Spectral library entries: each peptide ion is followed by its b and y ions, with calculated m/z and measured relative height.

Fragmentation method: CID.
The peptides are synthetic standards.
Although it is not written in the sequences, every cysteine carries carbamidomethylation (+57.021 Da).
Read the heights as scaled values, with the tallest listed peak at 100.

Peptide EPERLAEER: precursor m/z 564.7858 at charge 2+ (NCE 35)
175.119 | 7 (y1)
304.162 | 49 (y2)
387.217 | 14 (y6^2)
433.204 | 4 (y3)
451.738 | 2 (y7^2)
500.265 | 100 (y8^2)
504.241 | 6 (y4)
512.246 | 2 (b4)
617.325 | 7 (y5)
696.367 | 10 (b6)
773.426 | 3 (y6)
825.410 | 46 (b7)
954.453 | 10 (b8)

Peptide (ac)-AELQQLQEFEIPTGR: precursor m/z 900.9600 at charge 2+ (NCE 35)
430.241 | 100 (y4)
484.240 | 1 (b4)
543.325 | 20 (y5)
612.299 | 2 (b5)
672.367 | 6 (y6)
723.373 | 1 (y12^2)
725.383 | 8 (b6)
779.915 | 1 (y13^2)
819.436 | 6 (y7)
844.436 | 2 (y14^2)
853.441 | 2 (b7)
948.479 | 4 (y8)
982.484 | 13 (b8)
1076.537 | 4 (y9)
1129.552 | 10 (b9)
1189.621 | 2 (y10)
1258.595 | 19 (b10)
1317.680 | 1 (y11)
1371.679 | 95 (b11)

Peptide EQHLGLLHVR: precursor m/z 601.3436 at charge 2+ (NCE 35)
175.119 | 3 (y1)
258.108 | 2 (b2)
274.187 | 7 (y2)
395.167 | 14 (b3)
396.224 | 2 (b7^2)
411.246 | 22 (y3)
464.754 | 2 (b8^2)
472.793 | 77 (y8^2)
508.251 | 15 (b4)
524.330 | 26 (y4)
536.822 | 11 (y9^2)
565.273 | 4 (b5)
637.414 | 9 (y5)
678.357 | 9 (b6)
694.436 | 100 (y6)
791.441 | 8 (b7)
807.520 | 37 (y7)
928.500 | 4 (b8)
944.579 | 16 (y8)
1027.568 | 5 (b9)